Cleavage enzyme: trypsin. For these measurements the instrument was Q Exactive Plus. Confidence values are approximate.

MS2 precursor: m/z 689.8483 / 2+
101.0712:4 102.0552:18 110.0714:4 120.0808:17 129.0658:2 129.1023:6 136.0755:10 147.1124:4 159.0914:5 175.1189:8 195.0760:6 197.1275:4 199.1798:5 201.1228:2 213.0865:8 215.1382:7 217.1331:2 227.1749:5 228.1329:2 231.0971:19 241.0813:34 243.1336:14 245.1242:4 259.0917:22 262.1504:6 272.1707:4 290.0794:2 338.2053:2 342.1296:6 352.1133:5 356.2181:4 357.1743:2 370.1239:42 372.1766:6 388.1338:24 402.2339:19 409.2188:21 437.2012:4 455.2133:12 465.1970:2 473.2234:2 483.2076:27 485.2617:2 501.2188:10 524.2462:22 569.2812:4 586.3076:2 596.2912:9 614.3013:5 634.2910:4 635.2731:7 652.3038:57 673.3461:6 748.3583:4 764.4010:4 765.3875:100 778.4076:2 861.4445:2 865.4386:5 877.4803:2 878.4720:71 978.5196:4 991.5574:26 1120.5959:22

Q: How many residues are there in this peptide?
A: 11 residues long.

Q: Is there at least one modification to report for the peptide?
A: No reportable modification.

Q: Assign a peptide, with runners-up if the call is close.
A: EEELLLQDFSR 99%

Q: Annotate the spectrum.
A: 765.3875 y(6), 878.4720 y(7), 652.3038 y(5), 370.1239 b(3)-H2O, 241.0813 b(2)-H2O, 483.2076 b(4)-H2O, 991.5574 y(8), 388.1338 b(3), 1120.5959 y(9), 524.2462 y(4), 259.0917 b(2), 409.2188 y(3), 231.0971 a(2), 102.0552 a(1), 120.0808 immonium F, 243.1336 int EL, 501.2188 b(4), 596.2912 b(5)-H2O, 175.1189 y(1), 635.2731 y(5)-NH3, 215.1382 int EL-CO, 262.1504 y(2), 372.1766 int EEL, 199.1798 int LL-CO, 614.3013 b(5), 227.1749 int LL, 748.3583 y(6)-NH3, 634.2910 y(5)-H2O, 245.1242 y(2)-NH3, 356.2181 int ELL, 101.0712 immonium Q, 586.3076 a(5), 485.2617 int EELL, 338.2053 int ELL-H2O, 861.4445 y(7)-NH3, 357.1743 int LQD, 473.2234 a(4)

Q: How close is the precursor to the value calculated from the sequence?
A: Theoretical m/z = 689.8461, thus error = +3.2 ppm.

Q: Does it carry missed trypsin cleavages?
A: The peptide contains none.

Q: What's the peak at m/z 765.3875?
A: The peak at m/z 765.3875 is assigned to y(6), which represents the last 6 residues (LQDFSR), charge 1+.

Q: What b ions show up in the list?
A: b2, b3, b4 and b5.